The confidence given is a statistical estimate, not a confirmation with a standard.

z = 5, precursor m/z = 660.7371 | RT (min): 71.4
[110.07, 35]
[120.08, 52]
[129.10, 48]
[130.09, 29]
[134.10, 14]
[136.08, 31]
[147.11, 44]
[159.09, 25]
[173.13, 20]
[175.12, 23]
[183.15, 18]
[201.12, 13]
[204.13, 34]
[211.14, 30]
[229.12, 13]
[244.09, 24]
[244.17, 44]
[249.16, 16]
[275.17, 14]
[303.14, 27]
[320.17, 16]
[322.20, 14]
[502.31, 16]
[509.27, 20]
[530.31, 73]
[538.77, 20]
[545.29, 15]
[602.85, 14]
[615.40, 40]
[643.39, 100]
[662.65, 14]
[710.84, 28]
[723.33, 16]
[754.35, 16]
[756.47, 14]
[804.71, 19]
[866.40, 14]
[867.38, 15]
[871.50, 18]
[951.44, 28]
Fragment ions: {"147.11": "y1 +K", "204.13": "y2 +G", "275.17": "y3 +A", "509.27": "y5 +AY", "538.77": "y10^2+", "710.84": "y14^2+", "754.35": "y15^2+ +S", "662.65": "y19^3+", "320.17": "b2 +YR", "530.31": "b4 +PL", "643.39": "b5 +I", "322.20": "b5^2+", "756.47": "b6 +L", "871.50": "b7 +D", "129.10": "y1-H2O", "130.09": "y1-NH3", "866.40": "y17-H2O^2+", "303.14": "b2-NH3", "502.31": "a4", "615.40": "a5", "173.13": "internal-LS-CO", "183.15": "internal-PL-CO", "201.12": "internal-LS", "211.14": "internal-PL", "229.12": "internal-LD", "244.09": "internal-DQ", "110.07": "imm(H)", "136.08": "imm(Y)", "159.09": "imm(W)"}
Putative peptide: YRPLILDQWQHVELSDGTAHTITDAYAGK selected as M+1
Assignment confidence: 90%
Formula: C148H224N40O46
Bonds covered: 13 of 28
Taxon: Homo sapiens
Precursor neutral mass: 3298.649 Da (M+1 peak)
Residues the ladder does not order: Y1-R2, P3-L4, Q8-Q10, H11-L14, D16-A19, H20-D24, A25-Y26

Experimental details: In terms of species, the sample is from Homo sapiens. The sample: clinical group: histologically normal; time: adult; material: spinal cord; extract: SDS-PAGE gel protein fractionation; method: gel fractionation, LTQ Orbitrap Elite; fraction: 12. The protease used was trypsin. Fragmentation | HCD.